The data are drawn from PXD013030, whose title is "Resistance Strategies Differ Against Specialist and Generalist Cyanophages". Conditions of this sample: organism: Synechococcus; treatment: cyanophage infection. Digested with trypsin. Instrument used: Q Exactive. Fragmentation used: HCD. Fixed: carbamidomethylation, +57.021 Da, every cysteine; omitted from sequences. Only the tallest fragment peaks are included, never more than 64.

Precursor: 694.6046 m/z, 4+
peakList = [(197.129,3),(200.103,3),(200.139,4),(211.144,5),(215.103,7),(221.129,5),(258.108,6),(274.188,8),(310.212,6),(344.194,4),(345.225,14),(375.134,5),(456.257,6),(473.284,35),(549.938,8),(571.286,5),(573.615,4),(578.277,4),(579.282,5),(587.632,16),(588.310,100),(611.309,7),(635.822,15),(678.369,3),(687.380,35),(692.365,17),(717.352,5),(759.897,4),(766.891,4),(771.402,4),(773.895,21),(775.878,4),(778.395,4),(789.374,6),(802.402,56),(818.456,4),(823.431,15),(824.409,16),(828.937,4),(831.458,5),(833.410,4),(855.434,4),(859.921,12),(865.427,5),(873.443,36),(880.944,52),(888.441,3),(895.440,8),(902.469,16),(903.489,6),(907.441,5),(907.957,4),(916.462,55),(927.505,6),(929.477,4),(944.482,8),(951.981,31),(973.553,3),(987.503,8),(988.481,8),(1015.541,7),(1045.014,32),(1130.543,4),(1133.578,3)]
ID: IPVLGHADGICHLYVDAAADVDQAVR, 0.99
Elemental formula: C121H191N35O38S; Theoretical neutral mass: 2774.3810 Da; Precursor mass error: +3.0 ppm; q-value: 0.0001; Observed mass: 2774.389 Da; Stretches of unproven order: I1-P2, L4-I10, V25-R26
Labelled peaks: 274.188 y2 +VR, 345.225 y3 +A, 473.284 y4 +Q, 588.310 y5 +D, 687.380 y6 +V, 344.194 y6++, 802.402 y7 +D, 873.443 y8 +A, 944.482 y9 +A, 1130.543 y11 +DA, 211.144 b2 +IP, 310.212 b3 +V, 973.553 b10, 1133.578 b11 +C, 635.822 b12++ +H, 692.365 b13++ +L, 773.895 b14++ +Y, 823.431 b15++ +V, 880.944 b16++ +D, 587.632 b16+++, 916.462 b17++ +A, 611.309 b17+++, 951.981 b18++ +A, 987.503 b19++ +A, 1045.014 b20++ +D, 456.257 y4-NH3, 571.286 y5-NH3, 855.434 y8-H2O, 197.129 internal PV, 200.103 internal QA, 215.103 internal VD, 258.108 internal DAA